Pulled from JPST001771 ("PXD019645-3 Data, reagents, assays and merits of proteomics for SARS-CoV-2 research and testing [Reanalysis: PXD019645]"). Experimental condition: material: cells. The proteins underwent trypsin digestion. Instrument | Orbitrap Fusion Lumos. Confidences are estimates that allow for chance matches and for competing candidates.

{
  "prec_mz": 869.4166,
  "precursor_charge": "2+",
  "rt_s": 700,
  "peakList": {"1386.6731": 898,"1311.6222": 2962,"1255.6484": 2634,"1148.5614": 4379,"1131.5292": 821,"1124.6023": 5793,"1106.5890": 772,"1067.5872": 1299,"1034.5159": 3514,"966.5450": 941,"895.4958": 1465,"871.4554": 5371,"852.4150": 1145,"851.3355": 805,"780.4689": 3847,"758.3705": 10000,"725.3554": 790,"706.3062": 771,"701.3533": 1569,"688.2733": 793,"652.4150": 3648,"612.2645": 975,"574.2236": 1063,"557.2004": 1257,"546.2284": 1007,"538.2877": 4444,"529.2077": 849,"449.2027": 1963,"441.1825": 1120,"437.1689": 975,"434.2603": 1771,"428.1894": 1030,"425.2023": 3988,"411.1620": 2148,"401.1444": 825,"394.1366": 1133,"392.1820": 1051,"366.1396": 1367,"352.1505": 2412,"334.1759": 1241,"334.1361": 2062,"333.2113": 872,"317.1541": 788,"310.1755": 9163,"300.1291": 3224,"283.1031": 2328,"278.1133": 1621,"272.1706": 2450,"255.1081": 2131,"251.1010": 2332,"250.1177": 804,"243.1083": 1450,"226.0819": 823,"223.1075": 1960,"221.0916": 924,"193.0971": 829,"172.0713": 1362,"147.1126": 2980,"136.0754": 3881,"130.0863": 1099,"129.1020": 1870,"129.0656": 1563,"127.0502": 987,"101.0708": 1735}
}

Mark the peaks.
272.1706 -> y2 +PR, 652.4150 -> y6, 780.4689 -> y7 +Q, 895.4958 -> y8 +D, 966.5450 -> y9 +A, 1067.5872 -> y10 +T, 1124.6023 -> y11 +G, 1255.6484 -> y12 +M, 1386.6731 -> y13 +M, 251.1010 -> b2 +SY, 352.1505 -> b3 +T, 1106.5890 -> y11-H2O, 334.1361 -> b3-H2O, 223.1075 -> a2, 101.0708 -> imm. Q, 136.0754 -> imm. Y

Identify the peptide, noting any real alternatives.
SYTMMGTADQPGLIPR - 99%